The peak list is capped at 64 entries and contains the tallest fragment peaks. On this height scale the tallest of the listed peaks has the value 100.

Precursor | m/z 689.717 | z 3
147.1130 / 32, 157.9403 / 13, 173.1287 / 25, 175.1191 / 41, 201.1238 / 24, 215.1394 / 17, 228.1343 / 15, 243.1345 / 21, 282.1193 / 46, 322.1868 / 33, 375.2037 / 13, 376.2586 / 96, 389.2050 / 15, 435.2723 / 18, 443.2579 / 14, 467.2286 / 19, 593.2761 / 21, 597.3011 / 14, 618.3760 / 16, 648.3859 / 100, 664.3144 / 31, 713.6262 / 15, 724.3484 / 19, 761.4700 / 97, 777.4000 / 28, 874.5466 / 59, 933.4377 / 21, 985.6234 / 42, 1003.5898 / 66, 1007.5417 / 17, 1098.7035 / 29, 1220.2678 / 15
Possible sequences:
1) AQHQQALSSLELLNVLFR, 0.99
Elemental formula: C92H151N27O27
Theoretical neutral mass: 2066.1273 Da
Intensity explained: 64%
Bond coverage: 10 of 17
Neutral mass: 2066.129 Da
Order not fixed by the main ion series: A1-Q5, S8-L10, N14-V15
Ion assignments:
175.1191,y1
322.1868,y2
435.2723,y3
648.3859,y5
761.4700,y6
874.5466,y7
1003.5898,y8
593.2761,b5
664.3144,b6
777.4000,b7
389.2050,b7^2
597.3011,b11^2
933.4377,b9-H2O
467.2286,b9-H2O^2
173.1287,internal-LS-CO
201.1238,internal-LS
215.1394,internal-LE-CO
228.1343,internal-LN
243.1345,internal-LE

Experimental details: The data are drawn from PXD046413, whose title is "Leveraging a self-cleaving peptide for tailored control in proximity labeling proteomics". The sample is from Homo sapiens. Experimental condition: material: cells; extract: streptavidin pull-down of biotinylated proteins. Digestion enzyme: trypsin. Data were collected on Q Exactive HF. Processing: isotope clusters collapsed and converted to charge 1; other peaks left as measured.